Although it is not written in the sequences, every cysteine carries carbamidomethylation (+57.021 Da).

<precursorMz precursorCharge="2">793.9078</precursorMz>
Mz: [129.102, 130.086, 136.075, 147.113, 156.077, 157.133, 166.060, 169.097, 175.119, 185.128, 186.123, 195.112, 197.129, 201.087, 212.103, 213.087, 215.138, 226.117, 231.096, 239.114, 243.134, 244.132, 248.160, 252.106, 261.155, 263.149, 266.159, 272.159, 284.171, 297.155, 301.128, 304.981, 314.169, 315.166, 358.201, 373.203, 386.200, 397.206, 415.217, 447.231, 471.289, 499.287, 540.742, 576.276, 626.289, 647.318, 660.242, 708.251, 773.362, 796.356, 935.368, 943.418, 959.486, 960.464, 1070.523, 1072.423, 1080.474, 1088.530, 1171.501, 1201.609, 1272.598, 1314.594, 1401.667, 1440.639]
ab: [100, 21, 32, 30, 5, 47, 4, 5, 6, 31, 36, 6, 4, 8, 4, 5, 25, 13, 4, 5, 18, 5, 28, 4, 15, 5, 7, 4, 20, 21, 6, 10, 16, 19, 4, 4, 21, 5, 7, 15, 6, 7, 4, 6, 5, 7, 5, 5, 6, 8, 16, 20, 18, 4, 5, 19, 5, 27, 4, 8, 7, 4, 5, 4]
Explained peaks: 147.113 y1; 284.171 y2; 447.231 y3; 576.276 y4; 647.318 y5; 959.486 y8; 1088.530 y9; 1201.609 y10; 186.123 b2; 315.166 b3; 386.200 b4; 499.287 b5; 129.102 y1-18; 130.086 y1-17; 266.159 y2-18; 1070.523 y9-18; 169.097 b2-17; 297.155 b3-18; 471.289 a5; 314.169 internal EAI; 136.075 imm. Y
Interpretation: GKEAIEAQLAEYHK
Match confidence: confident
Runners-up: -
Modifications: none | Elemental formula: C70H111N19O23 | Calculated mass: 1585.8100 Da | Precursor mass error: -5.7 ppm | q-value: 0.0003 | Taxon: Mus musculus

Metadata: This one is from Mus musculus. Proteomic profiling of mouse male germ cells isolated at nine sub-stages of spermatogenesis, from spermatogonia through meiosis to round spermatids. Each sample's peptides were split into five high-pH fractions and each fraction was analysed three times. Experimental condition: material: male germ cells; fraction: fraction 2. Proteins were proteolysed with trypsin. How were the spectra acquired? On Q Exactive HF, using HCD.